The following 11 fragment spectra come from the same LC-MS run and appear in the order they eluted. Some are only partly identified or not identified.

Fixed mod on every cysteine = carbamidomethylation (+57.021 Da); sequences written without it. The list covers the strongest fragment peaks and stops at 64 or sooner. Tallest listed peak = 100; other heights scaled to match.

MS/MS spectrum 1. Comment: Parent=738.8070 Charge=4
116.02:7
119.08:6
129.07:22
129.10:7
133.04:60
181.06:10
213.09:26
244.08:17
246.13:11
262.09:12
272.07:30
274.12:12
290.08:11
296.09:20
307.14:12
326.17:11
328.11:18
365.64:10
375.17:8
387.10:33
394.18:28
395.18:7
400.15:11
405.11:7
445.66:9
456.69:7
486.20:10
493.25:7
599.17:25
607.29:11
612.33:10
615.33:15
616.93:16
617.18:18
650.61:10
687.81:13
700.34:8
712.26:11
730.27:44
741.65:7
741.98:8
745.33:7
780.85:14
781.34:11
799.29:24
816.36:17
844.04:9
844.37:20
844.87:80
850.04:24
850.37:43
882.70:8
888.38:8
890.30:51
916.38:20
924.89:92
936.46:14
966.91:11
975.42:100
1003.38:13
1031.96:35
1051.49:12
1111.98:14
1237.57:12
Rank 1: ECDPDLCLTCGAADHWDSKNVSCKN
Estimated confidence: 0.99
Peak assignments: {"internal-GA": 129.07, "imm C(cam)": 133.04, "internal-DP": 213.09, "internal-LC-CO": 246.13, "a2": 262.09, "b2-H2O": 272.07, "internal-LC": 274.12, "b2": 290.08, "internal-PDL": 326.17, "internal-DPD": 328.11, "internal-CLT": 375.17, "b3-H2O": 387.10, "b3": 405.11, "internal-PDLC": 486.20, "b5-H2O": 599.17, "y5": 607.29, "y16(3+)": 616.93, "b5": 617.18, "y17(3+)": 650.61, "y11(2+)": 687.81, "internal-PDLCLT": 700.34, "b6-H2O": 712.26, "b6": 730.27, "y19(3+)": 741.65, "y12(2+)": 745.33, "y13(2+)": 780.85, "y14(2+)": 816.36, "y15(2+)": 844.87, "y22(3+)": 850.04, "y22(3+)+i": 850.37, "y23(3+)": 888.38, "b7": 890.30, "y16-NH3(2+)": 916.38, "y16(2+)": 924.89, "y8": 936.46, "y17-NH3(2+)": 966.91, "y17(2+)": 975.42, "b8": 1003.38, "y18(2+)": 1031.96, "y9": 1051.49, "y19(2+)": 1111.98, "y10": 1237.57}

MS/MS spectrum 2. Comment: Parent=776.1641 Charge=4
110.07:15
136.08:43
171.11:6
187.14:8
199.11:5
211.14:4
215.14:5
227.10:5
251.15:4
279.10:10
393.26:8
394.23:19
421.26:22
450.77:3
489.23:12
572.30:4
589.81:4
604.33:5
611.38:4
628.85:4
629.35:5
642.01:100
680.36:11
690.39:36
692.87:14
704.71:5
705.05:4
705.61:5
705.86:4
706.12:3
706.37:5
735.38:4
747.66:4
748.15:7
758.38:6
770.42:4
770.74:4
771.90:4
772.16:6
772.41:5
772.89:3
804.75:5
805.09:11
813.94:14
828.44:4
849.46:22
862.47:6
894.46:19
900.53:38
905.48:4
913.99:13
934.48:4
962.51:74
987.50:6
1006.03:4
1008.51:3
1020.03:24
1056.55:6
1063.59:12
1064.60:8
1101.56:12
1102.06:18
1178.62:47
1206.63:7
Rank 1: AVLHPTAPLYDPEAKQ(+0.98)LRPACAQALTRI
Estimated confidence: 0.65
Runners-up: AVLHPTAPLYDPEAKQLRPACAQ(+0.98)ALTRI, probability 0.20
Positional isomers that this scan does not fully resolve.
Peak assignments under the best match: {"imm H": 110.07, "imm Y": 136.08, "b2": 171.11, "internal-LT-CO": 187.14, "internal-PT": 199.11, "internal-PL": 211.14, "internal-LT": 215.14, "internal-PE": 227.10, "internal-LH": 251.15, "internal-YD": 279.10, "a4": 393.26, "b8(2+)": 394.23, "b4": 421.26, "b9(2+)": 450.77, "internal-PLYD": 489.23, "b11(2+)": 589.81, "y11(2+)": 628.85, "y11(2+)+i": 629.35, "y17(3+)": 642.01, "y18(3+)": 680.36, "b7": 690.39, "prec-NH3(4+)": 771.90, "y20(3+)": 772.41, "y21(3+)": 804.75, "y21(3+)+i": 805.09, "y14(2+)": 813.94, "y22(3+)": 828.44, "y15(2+)": 849.46, "y24(3+)": 894.46, "b9": 900.53, "y16-NH3(2+)": 905.48, "y16(2+)": 913.99, "y17(2+)": 962.51, "y18(2+)": 1020.03, "b10": 1063.59, "y19(2+)": 1101.56, "y19(2+)+i": 1102.06, "b11": 1178.62, "y21(2+)": 1206.63}

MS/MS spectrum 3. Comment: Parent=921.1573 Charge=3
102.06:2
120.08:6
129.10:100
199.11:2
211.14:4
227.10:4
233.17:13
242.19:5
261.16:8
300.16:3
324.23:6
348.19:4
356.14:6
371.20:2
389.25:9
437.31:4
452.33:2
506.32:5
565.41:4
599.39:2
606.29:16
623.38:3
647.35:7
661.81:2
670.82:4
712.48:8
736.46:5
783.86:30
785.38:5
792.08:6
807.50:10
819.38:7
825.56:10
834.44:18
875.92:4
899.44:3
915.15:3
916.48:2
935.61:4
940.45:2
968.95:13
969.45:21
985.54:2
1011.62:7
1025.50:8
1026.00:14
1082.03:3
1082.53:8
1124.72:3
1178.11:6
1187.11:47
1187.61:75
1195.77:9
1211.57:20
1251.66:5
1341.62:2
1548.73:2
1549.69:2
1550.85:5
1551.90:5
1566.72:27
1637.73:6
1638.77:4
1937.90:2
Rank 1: FLKPLLIGELAPEEPSQDHGKN(+0.98)SKI
Estimated confidence: 0.80
Runners-up: FLKPLLIGELAPEEPSQ(+0.98)DHGKNSKI, probability 0.10
Positional isomers that this scan does not fully resolve.
Peak assignments under the best match: {"imm E": 102.06, "imm F": 120.08, "internal-PE-CO": 199.11, "internal-PE": 227.10, "a2": 233.17, "y2-H2O": 242.19, "b2": 261.16, "internal-PEE": 356.14, "b3": 389.25, "b9(2+)": 506.32, "b5": 599.39, "y11(2+)": 606.29, "y12-H2O(2+)": 661.81, "y12(2+)": 670.82, "b6": 712.48, "y14(2+)": 783.86, "y15(2+)": 819.38, "b7": 825.56, "y23(3+)": 834.44, "y16(2+)": 875.92, "y8": 899.44, "prec-H2O(3+)": 915.15, "y17(2+)": 940.45, "y18(2+)": 968.95, "y18(2+)+i": 969.45, "b9": 1011.62, "y19(2+)": 1025.50, "y19(2+)+i": 1026.00, "y20(2+)": 1082.03, "y20(2+)+i": 1082.53, "b10": 1124.72, "y22-H2O(2+)": 1178.11, "y22(2+)": 1187.11, "y22(2+)+i": 1187.61, "b11": 1195.77, "y11": 1211.57, "b23(2+)": 1251.66, "y14-H2O": 1548.73, "y14-NH3": 1549.69, "b14": 1550.85, "y14": 1566.72, "y15": 1637.73}

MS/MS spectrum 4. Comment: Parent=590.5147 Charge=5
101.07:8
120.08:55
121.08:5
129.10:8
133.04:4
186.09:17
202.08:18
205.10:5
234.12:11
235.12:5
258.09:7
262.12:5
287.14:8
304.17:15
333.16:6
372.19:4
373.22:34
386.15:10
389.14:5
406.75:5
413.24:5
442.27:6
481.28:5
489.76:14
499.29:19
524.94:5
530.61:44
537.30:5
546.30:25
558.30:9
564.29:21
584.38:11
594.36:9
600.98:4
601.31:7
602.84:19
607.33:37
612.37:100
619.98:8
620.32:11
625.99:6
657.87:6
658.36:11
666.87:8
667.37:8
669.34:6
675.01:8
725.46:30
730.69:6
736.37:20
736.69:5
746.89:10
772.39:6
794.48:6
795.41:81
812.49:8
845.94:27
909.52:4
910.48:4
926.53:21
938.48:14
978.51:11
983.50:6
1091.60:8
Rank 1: KALEGIISNFGQTPCQ(+0.98)LLKEPHPTRL
Estimated confidence: 0.85
Runners-up: KALEGIISNFGQTPCQLLKEPHPTR(+0.98)L, probability 0.05
Positional isomers that this scan does not fully resolve.
Peak assignments under the best match: {"imm F": 120.08, "imm F+i": 121.08, "b8(2+)": 406.75, "internal-LEGI": 413.24, "b4": 442.27, "b5-H2O": 481.28, "b5": 499.29, "y13(3+)": 530.61, "b10(2+)": 537.30, "y14(3+)": 564.29, "b6-H2O": 594.36, "b6": 612.37, "y16(3+)": 625.99, "y11-H2O(2+)": 657.87, "y11-NH3(2+)": 658.36, "y11(2+)": 666.87, "y11(2+)+i": 667.37, "y17(3+)": 675.01, "b7": 725.46, "y12(2+)": 746.89, "b8-H2O": 794.48, "y13(2+)": 795.41, "b8": 812.49, "y14(2+)": 845.94, "b9-NH3": 909.52, "b9": 926.53, "y16(2+)": 938.48}

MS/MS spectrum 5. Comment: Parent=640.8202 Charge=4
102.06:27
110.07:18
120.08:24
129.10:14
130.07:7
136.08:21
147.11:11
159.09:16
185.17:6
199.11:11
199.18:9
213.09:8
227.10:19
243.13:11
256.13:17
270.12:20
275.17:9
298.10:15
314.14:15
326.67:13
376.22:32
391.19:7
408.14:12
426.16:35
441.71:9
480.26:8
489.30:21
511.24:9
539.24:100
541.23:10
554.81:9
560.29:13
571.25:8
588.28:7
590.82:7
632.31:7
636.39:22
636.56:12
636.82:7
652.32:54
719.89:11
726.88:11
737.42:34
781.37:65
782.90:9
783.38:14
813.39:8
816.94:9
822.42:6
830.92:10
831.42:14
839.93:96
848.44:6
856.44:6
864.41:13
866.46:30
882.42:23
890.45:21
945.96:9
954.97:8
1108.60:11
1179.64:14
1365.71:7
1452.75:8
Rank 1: HCQLLETPESWAKETFLTQ(+0.98)KL
Estimated confidence: 0.80
Runners-up: HCQLLETPESWAKETFLTQKL as its M+1 isotope, probability 0.05
The extra dalton could be deamidation or an isotope peak.
Peak assignments under the best match: {"imm E": 102.06, "imm H": 110.07, "imm F": 120.08, "imm W": 159.09, "internal-TP": 199.11, "internal-PE": 227.10, "internal-LE": 243.13, "b4(2+)": 270.12, "b2": 298.10, "internal-PES": 314.14, "b5(2+)": 326.67, "b6(2+)": 391.19, "b3-H2O": 408.14, "b3": 426.16, "b7(2+)": 441.71, "a4": 511.24, "b4": 539.24, "y14(3+)": 560.29, "internal-PESWA": 571.25, "prec-NH3(4+)": 636.56, "b5": 652.32, "y12(2+)": 726.88, "b6": 781.37, "y13-NH3(2+)": 782.90, "y14-H2O(2+)": 830.92, "y14-NH3(2+)": 831.42, "y14(2+)": 839.93, "b7-H2O": 864.41, "b7": 882.42, "y15(2+)": 890.45, "y16-H2O(2+)": 945.96, "y12": 1452.75}

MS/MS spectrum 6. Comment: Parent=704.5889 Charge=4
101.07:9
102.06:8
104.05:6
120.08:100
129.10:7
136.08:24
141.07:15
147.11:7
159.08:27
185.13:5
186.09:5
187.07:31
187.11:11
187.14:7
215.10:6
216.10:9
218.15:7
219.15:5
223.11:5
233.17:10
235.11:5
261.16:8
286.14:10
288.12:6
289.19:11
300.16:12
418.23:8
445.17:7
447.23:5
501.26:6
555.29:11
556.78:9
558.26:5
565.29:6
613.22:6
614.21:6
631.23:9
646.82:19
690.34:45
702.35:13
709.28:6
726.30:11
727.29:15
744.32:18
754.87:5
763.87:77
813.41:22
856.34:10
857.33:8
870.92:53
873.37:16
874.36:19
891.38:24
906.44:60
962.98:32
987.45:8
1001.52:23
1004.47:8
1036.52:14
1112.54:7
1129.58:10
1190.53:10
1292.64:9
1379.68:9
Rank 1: GETNNDLFLADVFSYQ(+0.98)GKFHEAAKL
Estimated confidence: 0.90
Peak assignments: {"imm F": 120.08, "imm Y": 136.08, "a2": 159.08, "b2": 187.07, "b3": 288.12, "y10-NH3(2+)": 556.78, "y10(2+)": 565.29, "b6-H2O": 613.22, "b6-NH3": 614.21, "b6": 631.23, "y11(2+)": 646.82, "y12(2+)": 690.34, "b7-H2O": 726.30, "b7-NH3": 727.29, "b7": 744.32, "y13-H2O(2+)": 754.87, "y13(2+)": 763.87, "y14(2+)": 813.41, "y15(2+)": 870.92, "b8-H2O": 873.37, "b8-NH3": 874.36, "b8": 891.38, "y16(2+)": 906.44, "y17(2+)": 962.98, "b9-NH3": 987.45, "b9": 1004.47, "y18(2+)": 1036.52, "y10-NH3": 1112.54, "y10": 1129.58, "b11": 1190.53, "y11": 1292.64, "y12": 1379.68}

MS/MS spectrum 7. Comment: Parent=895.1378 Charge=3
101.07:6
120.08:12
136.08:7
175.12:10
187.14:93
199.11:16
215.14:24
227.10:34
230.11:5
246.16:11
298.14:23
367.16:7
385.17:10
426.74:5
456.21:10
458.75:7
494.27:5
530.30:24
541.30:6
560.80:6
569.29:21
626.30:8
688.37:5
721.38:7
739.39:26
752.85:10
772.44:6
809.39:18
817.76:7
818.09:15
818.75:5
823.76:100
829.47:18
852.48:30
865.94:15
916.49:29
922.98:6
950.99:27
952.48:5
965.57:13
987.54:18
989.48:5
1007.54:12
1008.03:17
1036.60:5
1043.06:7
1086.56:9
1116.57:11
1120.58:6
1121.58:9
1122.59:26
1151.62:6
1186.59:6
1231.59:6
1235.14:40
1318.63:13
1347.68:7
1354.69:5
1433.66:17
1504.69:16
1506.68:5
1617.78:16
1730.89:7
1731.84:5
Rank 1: TIPEASALGLILADSDEASGKGN(+0.98)LARL
Estimated confidence: 0.90
Peak assignments: {"a2": 187.14, "b2": 215.14, "y9(2+)": 458.75, "y10(2+)": 494.27, "y15(2+)": 752.85, "y16(2+)": 809.39, "y25(3+)": 823.76, "y8": 829.47, "y17(2+)": 865.94, "y9": 916.49, "y19(2+)": 950.99, "y10": 987.54, "y20(2+)": 1007.54, "y20(2+)+i": 1008.03, "y21(2+)": 1043.06, "y22(2+)": 1086.56, "y11": 1116.57, "y24(2+)": 1186.59, "y12": 1231.59, "y25(2+)": 1235.14, "y13": 1318.63, "y14": 1433.66, "y15": 1504.69, "y16": 1617.78, "y17": 1730.89}

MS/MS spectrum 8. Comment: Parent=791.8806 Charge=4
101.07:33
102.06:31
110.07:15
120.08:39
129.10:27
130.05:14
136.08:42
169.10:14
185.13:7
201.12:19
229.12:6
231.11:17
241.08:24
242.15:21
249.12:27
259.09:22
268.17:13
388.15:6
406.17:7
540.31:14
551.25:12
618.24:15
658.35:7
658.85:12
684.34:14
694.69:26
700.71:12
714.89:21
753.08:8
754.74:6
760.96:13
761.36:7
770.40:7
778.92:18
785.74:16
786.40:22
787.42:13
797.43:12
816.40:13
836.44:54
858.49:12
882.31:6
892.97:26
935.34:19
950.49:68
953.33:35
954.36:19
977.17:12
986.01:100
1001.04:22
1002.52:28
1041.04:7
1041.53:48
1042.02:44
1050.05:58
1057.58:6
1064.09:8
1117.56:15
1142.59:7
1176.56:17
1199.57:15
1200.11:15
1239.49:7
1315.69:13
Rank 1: EFEETMDALQADIDQLEAEKAELKQ(+0.98)RL
Estimated confidence: 0.90
Peak assignments: {"a1": 102.06, "imm F": 120.08, "internal-AL": 185.13, "internal-DI": 229.12, "a2": 249.12, "b3-H2O": 388.15, "b3": 406.17, "b5-H2O": 618.24, "y11(2+)": 658.35, "y12(2+)": 714.89, "y13(2+)": 778.92, "y14(2+)": 836.44, "y7": 858.49, "b7": 882.31, "y15(2+)": 892.97, "b8-H2O": 935.34, "y16(2+)": 950.49, "b8": 953.33, "y17(2+)": 986.01, "y18-H2O(2+)": 1041.04, "y18-NH3(2+)": 1041.53, "y18(2+)": 1050.05, "y23(2+)": 1315.69}

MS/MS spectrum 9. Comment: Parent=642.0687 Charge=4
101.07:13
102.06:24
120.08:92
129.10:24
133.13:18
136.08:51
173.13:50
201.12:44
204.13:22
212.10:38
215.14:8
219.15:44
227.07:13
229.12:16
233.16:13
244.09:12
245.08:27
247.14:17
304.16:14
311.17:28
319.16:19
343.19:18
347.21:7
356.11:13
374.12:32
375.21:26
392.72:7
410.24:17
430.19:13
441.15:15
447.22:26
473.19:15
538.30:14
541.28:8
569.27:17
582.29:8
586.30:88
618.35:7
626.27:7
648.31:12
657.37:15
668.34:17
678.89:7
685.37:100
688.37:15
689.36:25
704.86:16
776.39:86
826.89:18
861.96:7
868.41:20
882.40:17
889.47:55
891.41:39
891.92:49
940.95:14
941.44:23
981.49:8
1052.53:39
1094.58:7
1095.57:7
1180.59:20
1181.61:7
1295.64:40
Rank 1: VFGAPNVVEDEIDQ(+0.98)YLSKQDGKI
Estimated confidence: 0.50
Runners-up: VFGAPNVVEDEIDQYLSKQ(+0.98)DGKI, probability 0.40
Positional isomers that this scan does not fully resolve.
Peak assignments under the best match: {"imm Q": 101.07, "imm E": 102.06, "imm F": 120.08, "imm Y": 136.08, "a2": 219.15, "b2": 247.14, "b3": 304.16, "internal-PNV": 311.17, "a4": 347.21, "internal-EDE-H2O": 356.11, "internal-EDE": 374.12, "b4": 375.21, "internal-PNVV": 410.24, "b6-NH3": 569.27, "y10-NH3(2+)": 582.29, "b6": 586.30, "a7": 657.37, "b7-NH3": 668.34, "b7": 685.37, "y12(2+)": 704.86, "y14(2+)": 826.89, "y15-H2O(2+)": 882.40, "y16(2+)": 940.95, "y16(2+)+i": 941.44, "y17-H2O(2+)": 981.49, "y11": 1295.64}

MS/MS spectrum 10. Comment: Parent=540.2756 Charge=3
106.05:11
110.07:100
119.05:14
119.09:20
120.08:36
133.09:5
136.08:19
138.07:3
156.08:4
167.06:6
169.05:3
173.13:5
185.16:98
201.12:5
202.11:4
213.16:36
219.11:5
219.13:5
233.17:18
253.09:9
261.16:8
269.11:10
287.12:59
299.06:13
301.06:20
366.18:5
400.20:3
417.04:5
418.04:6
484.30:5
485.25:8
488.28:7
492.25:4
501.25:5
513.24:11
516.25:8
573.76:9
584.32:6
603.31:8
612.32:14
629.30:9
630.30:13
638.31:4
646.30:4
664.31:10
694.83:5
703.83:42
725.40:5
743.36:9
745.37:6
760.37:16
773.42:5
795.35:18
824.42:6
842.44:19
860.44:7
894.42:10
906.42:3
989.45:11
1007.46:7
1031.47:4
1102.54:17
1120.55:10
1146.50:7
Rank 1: VLFLDHVMYTIHM
Estimated confidence: 0.99
Peak assignments: {"imm H": 110.07, "imm F": 120.08, "imm Y": 136.08, "a2": 185.16, "b2": 213.16, "internal-LF-CO": 233.17, "internal-DH": 253.09, "internal-LF": 261.16, "y2-H2O": 269.11, "y2": 287.12, "internal-LDH": 366.18, "y3": 400.20, "y4": 501.25, "internal-FLDH": 513.24, "y8(2+)": 516.25, "y9(2+)": 573.76, "y10(2+)": 630.30, "y5-H2O": 646.30, "y5": 664.31, "y11-H2O(2+)": 694.83, "y11(2+)": 703.83, "b6": 725.40, "y12(2+)": 760.37, "y6": 795.35, "y7": 894.42, "y8": 1031.47, "y9": 1146.50}

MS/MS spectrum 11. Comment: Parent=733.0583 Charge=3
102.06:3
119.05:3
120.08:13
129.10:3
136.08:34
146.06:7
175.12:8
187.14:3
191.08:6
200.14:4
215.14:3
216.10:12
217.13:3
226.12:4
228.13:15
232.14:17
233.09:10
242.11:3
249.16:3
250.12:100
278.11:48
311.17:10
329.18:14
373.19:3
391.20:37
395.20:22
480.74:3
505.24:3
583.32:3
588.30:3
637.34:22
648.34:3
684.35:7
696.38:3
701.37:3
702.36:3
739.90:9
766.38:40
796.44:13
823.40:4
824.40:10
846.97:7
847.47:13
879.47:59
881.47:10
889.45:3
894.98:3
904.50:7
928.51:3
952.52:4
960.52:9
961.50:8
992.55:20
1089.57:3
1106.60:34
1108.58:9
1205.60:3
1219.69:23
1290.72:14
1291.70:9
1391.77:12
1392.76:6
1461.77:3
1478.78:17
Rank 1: NYLNTLSTALNILEKYGRN
Estimated confidence: 0.99
Peak assignments: {"imm E": 102.06, "imm Y": 136.08, "internal-TL-CO": 187.14, "internal-LN-CO": 200.14, "internal-TL": 215.14, "internal-NT": 216.10, "internal-LN": 228.13, "a2": 250.12, "b2": 278.11, "internal-LNT-H2O": 311.17, "internal-LNT": 329.18, "b3-H2O": 373.19, "b3": 391.20, "b4": 505.24, "y5": 637.34, "y12(2+)": 696.38, "y13(2+)": 739.90, "y6": 766.38, "y14(2+)": 796.44, "y15(2+)": 846.97, "y15(2+)+i": 847.47, "y7": 879.47, "b8-H2O": 889.45, "y16-H2O(2+)": 894.98, "y17(2+)": 960.52, "y8": 992.55, "y9-NH3": 1089.57, "y9": 1106.60, "b11": 1205.60, "y10": 1219.69, "y11": 1290.72, "y12": 1391.77, "y13-NH3": 1461.77, "y13": 1478.78}

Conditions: Species of origin: Homo sapiens. The sample: strain: Jurkat; extract: K-GG peptide immunoprecipitation; method: SILAC triple labelling (light/medium/heavy), basic reversed-phase fractionation; fraction: basic reversed-phase fraction 4. Fragmentation | HCD.